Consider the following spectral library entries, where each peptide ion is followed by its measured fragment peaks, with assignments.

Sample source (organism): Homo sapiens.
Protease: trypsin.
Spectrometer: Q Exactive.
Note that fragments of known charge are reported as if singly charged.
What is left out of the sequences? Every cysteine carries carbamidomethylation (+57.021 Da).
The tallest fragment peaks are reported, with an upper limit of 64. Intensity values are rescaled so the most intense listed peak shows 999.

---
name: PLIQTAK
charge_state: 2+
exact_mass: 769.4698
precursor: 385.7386
mass_to_charge: [202.110,211.141,213.086,218.147,221.099,226.644,229.035,230.112,237.088,242.148,275.167,283.140,301.146,301.184,319.197,324.225,325.187,337.147,341.253,343.194,355.234,376.616,377.669,396.220,412.216,414.235,429.244,430.230,438.269,440.248,447.255,452.288,456.281,509.241,509.306,516.309,525.308,531.164,535.324,542.327,553.334,560.339,571.310,596.382,606.359,620.270,629.393,641.400,644.241,655.411,673.423,683.413,712.331,755.310,769.369,770.292,770.474,772.339]
int: [12,18,10,52,10,10,13,23,15,63,17,47,55,60,246,90,49,24,28,70,102,22,59,83,51,34,135,318,46,27,330,133,49,14,66,20,15,16,88,85,113,999,25,13,14,13,11,11,76,119,962,21,17,157,22,37,263,101]
ann: [null,"b2+",null,"y2+",null,null,null,"internal QT",null,"internal IQ",null,null,null,"y3-H2O+","y3+","b3+","internal IQT-H2O",null,null,"internal IQT","internal LIQ",null,null,null,null,"internal IQTA","y4-H2O+","y4-NH3+",null,null,"y4+","b4+","internal LIQT",null,null,null,null,null,"b5-H2O+","y5-H2O+","b5+","y5+",null,null,"b6-H2O+",null,null,null,null,"y6-H2O+","y6+",null,null,null,null,null,"p+",null]
How sure: very high

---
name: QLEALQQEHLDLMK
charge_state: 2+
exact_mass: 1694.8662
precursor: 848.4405
mass_to_charge: [242.147,278.153,353.185,354.166,371.193,391.237,424.218,425.203,442.229,506.263,539.292,555.316,619.349,663.353,665.359,683.372,756.404,757.416,812.440,830.921,831.412,885.448,1013.503,1142.556,1254.643,1287.622,1305.646,1401.719,1418.727,1454.727,1550.774,1567.811,1678.850,1695.873]
int: [13,11,17,19,56,48,20,42,23,31,17,28,13,12,12,28,17,21,11,23,20,18,19,21,38,23,13,30,27,67,11,31,616,999]
ann: ["b2+","y2+","b3-H2O+","b3-NH3+","b3+","y3+","b4-H2O+","b4-NH3+","b4+","y4+",null,"b5+","y5+","y11++","b6-H2O+","b6+","y6+",null,null,null,null,"y7+","y8+",null,"y10+","b11-H2O+","b11+",null,"b12+","y12+","y13-NH3+","y13+",null,"p+"]
How sure: very high